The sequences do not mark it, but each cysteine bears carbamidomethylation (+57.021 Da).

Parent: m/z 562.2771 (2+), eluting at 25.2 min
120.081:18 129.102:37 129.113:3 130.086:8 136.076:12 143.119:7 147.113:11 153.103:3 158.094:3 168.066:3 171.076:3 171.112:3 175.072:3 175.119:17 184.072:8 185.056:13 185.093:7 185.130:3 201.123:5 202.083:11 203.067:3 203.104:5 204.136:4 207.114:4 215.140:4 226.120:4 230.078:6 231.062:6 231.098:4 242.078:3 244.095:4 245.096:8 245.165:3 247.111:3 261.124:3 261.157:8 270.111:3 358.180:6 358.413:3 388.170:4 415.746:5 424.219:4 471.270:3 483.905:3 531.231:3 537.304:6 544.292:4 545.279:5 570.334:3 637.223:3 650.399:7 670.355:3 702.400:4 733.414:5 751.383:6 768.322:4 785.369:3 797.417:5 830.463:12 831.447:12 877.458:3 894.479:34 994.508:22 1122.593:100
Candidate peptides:
1. NDPM[Oxidation]LLYNK (prob. 99%)
PTMs: oxidation on M4; Calculated mass: 1122.5379 Da; Precursor mass error: +1.5 ppm; Share of listed intensity explained: 30%; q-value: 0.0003; Taxon: Homo sapiens; Neutral mass: 1122.540 Da
Labelled peaks:
y1-H2O: 129.102
y7: 894.479
Imm-Y: 136.076
y1: 147.113
a2: 202.083
y2: 261.157
y1-NH3: 130.086
y5: 650.399
PM[Oxidation]L internal: 358.180
y4: 537.304
b2: 230.078
y6: 797.417
y3: 424.219
y7-NH3: 877.458

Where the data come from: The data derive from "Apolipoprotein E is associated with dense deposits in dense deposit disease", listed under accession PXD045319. This one is from Homo sapiens. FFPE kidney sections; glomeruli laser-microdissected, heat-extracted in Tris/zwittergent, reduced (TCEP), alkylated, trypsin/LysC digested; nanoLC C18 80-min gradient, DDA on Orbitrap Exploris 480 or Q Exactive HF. Sample details: material: laser-microdissected glomeruli (FFPE kidney biopsy). The proteins underwent trypsin digestion.